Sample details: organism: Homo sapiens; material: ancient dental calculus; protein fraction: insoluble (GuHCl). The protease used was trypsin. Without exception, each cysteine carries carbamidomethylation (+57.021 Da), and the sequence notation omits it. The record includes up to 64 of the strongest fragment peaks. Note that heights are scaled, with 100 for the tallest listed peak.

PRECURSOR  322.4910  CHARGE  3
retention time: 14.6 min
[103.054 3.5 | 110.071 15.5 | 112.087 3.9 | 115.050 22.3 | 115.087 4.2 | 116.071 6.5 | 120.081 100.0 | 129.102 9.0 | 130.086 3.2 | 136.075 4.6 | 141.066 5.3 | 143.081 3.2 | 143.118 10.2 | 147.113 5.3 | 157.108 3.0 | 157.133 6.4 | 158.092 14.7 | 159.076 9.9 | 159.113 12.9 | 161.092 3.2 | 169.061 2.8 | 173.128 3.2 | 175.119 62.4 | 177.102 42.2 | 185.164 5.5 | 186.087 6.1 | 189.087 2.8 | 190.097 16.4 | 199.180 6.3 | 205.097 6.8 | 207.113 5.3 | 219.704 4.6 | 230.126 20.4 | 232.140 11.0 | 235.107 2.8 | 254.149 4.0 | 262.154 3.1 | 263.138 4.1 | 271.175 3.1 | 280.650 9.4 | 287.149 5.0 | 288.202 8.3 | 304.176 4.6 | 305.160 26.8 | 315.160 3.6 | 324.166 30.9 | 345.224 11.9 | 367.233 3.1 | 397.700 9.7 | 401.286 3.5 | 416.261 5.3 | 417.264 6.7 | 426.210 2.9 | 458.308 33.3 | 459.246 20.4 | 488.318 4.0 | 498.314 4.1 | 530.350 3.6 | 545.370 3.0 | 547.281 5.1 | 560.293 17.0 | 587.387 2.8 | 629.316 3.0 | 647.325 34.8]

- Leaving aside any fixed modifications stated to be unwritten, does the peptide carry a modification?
  No modification to report.

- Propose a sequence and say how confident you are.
  * GGGFSTHFR (confidence 99%)

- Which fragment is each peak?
  110.071 → imm. H
112.087 → imm. R-NH3
115.050 → b2+
120.081 → imm. F
157.108 → y1-H2O+
158.092 → y1-NH3+
161.092 → ST-CO internal
175.119 → y1+
177.102 → GF-CO internal
189.087 → ST internal
205.097 → GF internal
207.113 → FS-CO internal
230.126 → y3++
235.107 → FS internal
280.650 → y4++
304.176 → y2-H2O+
305.160 → y2-NH3+
315.160 → y5-H2O++
324.166 → y5++
397.700 → y6++
426.210 → y7++
459.246 → y3+
560.293 → y4+
629.316 → y5-H2O+
647.325 → y5+

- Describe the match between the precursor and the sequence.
  The calculated m/z equals 322.4911; accordingly, the error equals -0.4 ppm.

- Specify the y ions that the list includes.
  y1, y3, y4, y5, y6 and y7.

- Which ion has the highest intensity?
  m/z 120.081 is imm. F: the immonium ion of phenylalanine.